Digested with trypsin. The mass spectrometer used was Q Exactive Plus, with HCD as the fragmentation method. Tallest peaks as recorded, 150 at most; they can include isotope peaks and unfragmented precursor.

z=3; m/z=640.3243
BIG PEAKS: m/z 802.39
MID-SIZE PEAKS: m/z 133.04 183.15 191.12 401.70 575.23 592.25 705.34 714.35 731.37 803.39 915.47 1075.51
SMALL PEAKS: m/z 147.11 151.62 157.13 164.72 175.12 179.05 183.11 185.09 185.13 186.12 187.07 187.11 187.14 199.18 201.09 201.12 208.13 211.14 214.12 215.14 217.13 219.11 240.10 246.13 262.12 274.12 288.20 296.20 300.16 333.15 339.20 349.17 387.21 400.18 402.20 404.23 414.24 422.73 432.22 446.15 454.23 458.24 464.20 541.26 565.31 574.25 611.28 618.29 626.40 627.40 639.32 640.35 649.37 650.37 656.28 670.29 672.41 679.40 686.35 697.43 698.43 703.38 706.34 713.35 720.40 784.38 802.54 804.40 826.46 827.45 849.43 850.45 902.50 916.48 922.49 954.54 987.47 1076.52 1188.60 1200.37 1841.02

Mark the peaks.
imm(C(cam)) (133.04); y1 (147.11); internal LP-CO (183.15); internal NV-CO (186.12); internal EG (187.07); a2 (191.12); internal LP (211.14); internal NV (214.12); b2 (219.11); internal LC[Carbamidomethyl]-CO (246.13); internal FN (262.12); internal LC[Carbamidomethyl] (274.12); internal EGI (300.16); b3 (333.15); internal PIQ (339.20); y3 (349.17); internal ILC[Carbamidomethyl] (387.21); internal NVEG (400.18); y7++ (401.70); y7++ isotope (402.20); a4 (404.23); b4 (432.22); internal QDSD (446.15); internal PIQD (454.23); y8++ (458.24); y4 (464.20); internal PIQDS (541.26); y5-H2O (574.25); y5-NH3 (575.23); y5 (592.25); b6 (618.29); internal PIQDSD (656.28); a7 (703.38); y6 (705.34); y6 isotope (706.34); b7-H2O (713.35); b7-NH3 (714.35); b7 (731.37); y7-H2O (784.38); y7 (802.39); y7 isotope (803.39); y7 2nd isotope (804.40); y8 (915.47); y8 isotope (916.48); b9-NH3 (987.47); y9 (1075.51); y9 isotope (1076.52); y10 (1188.60)

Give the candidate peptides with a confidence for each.
AFNVEGILC[Carbamidomethyl]LPIQDSDK
Reliability: 0.99